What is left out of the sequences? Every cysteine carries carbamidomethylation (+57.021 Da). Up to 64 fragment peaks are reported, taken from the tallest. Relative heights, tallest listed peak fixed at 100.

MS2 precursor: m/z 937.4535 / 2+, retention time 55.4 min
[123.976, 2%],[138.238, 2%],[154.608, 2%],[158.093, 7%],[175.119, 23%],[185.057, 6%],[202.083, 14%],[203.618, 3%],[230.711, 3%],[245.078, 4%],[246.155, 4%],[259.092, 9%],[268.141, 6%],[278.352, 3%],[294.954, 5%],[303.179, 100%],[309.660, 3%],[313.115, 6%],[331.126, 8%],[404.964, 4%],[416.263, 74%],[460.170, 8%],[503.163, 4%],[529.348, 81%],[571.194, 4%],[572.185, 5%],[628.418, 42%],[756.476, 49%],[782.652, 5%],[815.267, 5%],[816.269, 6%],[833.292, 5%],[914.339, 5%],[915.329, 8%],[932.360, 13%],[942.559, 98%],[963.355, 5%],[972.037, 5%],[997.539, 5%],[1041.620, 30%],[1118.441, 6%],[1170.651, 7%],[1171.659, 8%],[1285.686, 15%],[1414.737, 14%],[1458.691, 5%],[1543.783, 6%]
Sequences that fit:
1. NSEEEDEVWQVIIGAR (very strong)
Elemental formula: C80H124N22O30
Matched intensity: 89%
Bonds covered: 13 of 15
Taxon: Homo sapiens
Identified fragments:
158.09  y(1)-NH3
175.12  y(1)
185.06  b(2)-NH3
202.08  b(2)
245.08  int(ED)
246.16  y(2)
259.09  int(EE)
303.18  y(3)
313.12  b(3)-H2O
331.13  b(3)
416.26  y(4)
460.17  b(4)
503.16  int(EEED)
529.35  y(5)
572.19  b(5)-NH3
628.42  y(6)
756.48  y(7)
815.27  b(7)-H2O
816.27  b(7)-H2O M+1
914.34  b(8)-H2O
915.33  b(8)-NH3
932.36  b(8)
942.56  y(8)
1041.62  y(9)
1118.44  b(9)
1285.69  y(11)
1414.74  y(12)
1543.78  y(13)

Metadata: Origin (species): Homo sapiens. Fragmented using HCD.